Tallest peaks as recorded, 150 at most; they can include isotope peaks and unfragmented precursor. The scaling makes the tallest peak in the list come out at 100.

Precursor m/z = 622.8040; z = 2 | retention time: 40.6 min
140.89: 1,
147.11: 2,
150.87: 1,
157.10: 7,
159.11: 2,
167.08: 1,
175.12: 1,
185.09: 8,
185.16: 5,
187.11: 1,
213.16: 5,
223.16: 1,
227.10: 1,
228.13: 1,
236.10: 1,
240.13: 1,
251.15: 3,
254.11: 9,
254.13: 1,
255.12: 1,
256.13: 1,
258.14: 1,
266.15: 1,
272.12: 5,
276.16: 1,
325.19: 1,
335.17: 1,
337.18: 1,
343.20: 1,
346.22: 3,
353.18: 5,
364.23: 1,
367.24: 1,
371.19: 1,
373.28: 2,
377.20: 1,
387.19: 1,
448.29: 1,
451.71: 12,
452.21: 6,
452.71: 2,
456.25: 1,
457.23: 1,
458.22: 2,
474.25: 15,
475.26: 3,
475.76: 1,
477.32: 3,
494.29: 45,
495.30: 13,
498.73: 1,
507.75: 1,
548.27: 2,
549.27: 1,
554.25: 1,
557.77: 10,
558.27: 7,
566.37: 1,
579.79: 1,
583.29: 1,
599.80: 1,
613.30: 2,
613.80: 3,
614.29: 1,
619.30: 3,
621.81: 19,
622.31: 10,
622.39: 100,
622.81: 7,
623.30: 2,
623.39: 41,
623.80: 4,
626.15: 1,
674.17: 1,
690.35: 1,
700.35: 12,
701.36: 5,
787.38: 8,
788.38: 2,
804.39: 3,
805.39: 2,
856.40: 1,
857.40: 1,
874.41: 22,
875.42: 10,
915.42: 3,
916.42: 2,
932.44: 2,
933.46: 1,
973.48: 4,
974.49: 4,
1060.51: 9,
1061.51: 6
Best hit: SPSVSSPEPTEK (prob. 99%)
Chemical formula: C52H85N13O22
Precursor mass error: +0.2 ppm
Explained intensity: 31%
Cleavages seen: 9 of 11
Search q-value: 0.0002
Species: Rattus norvegicus
Precursor neutral mass: 1243.593 Da
Order not fixed by the main ion series: S1-P2, P7-E8
Peak assignments: 147.11 -> y1 | 157.10 -> a2 | 159.11 -> int(SV-CO) | 167.08 -> b2-H2O | 185.09 -> b2 | 187.11 -> int(SV) | 227.10 -> int(PE) | 254.11 -> b3-H2O | 255.12 -> b3-H2O iso1 | 258.14 -> y2-H2O | 272.12 -> b3 | 276.16 -> y2 | 343.20 -> a4 | 353.18 -> b4-H2O | 371.19 -> b4 | 377.20 -> y3 | 456.25 -> y4-H2O | 458.22 -> b5 | 474.25 -> y4 | 475.26 -> y4 iso1 | 554.25 -> int(PEPTE) | 613.80 -> precursor-H2O++ | 614.29 -> precursor-NH3++ | 700.35 -> y6 | 701.36 -> y6 iso1 | 787.38 -> y7 | 788.38 -> y7 iso1 | 856.40 -> y8-H2O | 857.40 -> y8-H2O iso1 | 874.41 -> y8 | 875.42 -> y8 iso1 | 973.48 -> y9 | 974.49 -> y9 iso1 | 1060.51 -> y10 | 1061.51 -> y10 iso1

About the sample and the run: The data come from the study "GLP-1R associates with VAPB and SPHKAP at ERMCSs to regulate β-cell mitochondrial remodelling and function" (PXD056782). The origin of the sample is Rattus norvegicus. Recorded for this sample: material: beta cell line (insulinoma cells); extract: anti-FLAG co-immunoprecipitate, on-bead tryptic digest. The proteins had been digested by trypsin. Instrument: Q Exactive; fragmentation: HCD.